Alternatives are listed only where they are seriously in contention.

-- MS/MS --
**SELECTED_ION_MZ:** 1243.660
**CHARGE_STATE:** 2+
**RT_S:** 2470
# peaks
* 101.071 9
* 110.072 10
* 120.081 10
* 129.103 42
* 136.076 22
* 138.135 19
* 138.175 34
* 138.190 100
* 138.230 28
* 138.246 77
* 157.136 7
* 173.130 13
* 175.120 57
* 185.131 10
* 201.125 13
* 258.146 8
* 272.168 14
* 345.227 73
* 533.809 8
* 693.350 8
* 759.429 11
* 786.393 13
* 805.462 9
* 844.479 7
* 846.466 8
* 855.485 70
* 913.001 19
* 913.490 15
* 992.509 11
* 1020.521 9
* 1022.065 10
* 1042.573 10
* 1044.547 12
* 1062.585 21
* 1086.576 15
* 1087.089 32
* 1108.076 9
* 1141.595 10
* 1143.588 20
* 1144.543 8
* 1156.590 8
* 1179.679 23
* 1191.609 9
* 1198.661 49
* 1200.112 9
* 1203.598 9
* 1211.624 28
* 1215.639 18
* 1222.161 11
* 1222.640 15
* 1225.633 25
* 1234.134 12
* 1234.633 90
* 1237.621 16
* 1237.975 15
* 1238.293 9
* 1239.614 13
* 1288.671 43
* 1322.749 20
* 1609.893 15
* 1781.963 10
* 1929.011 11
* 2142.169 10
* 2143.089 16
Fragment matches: 175.120 (y1 +R) | 272.168 (y2 +P) | 805.462 (y6) | 1062.585 (y8 +EK) | 1322.749 (y10 +FI) | 1609.893 (y13 +STV) | 1781.963 (y15 +GD) | 1929.011 (y16 +F) | 1143.588 (y20++) | 1200.112 (y21++ +I) | 201.125 (b2 +SI) | 1108.076 (b20++) | 1156.590 (b21++ +P) | 1191.609 (y21-NH3++) | 173.130 (a2) | 1234.633 (prec-H2O++) | 101.071 (immonium Q) | 120.081 (immonium F) | 136.076 (immonium Y)
Ranking:
1) SIAQSAFGDSTVFIEKYLEKPR - good
PTMs: none | Formula: C113H176N28O35 | Matched intensity: 27% | Protein: Pyruvate carboxylase subunit A (pycA, Q6M0D0) | Order not shown by the fragments: A3-A6, G8-D9, S10-V12, F13-I14, E15-K16, Y17-K20

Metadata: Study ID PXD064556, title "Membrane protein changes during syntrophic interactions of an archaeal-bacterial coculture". Species listed for the study: Nitratidesulfovibrio vulgaris str. Hildenborough and Methanococcus maripaludis S2. Cleaved with trypsin. Fragmentation was carried out by HCD, with Orbitrap Exploris 480 as the instrument.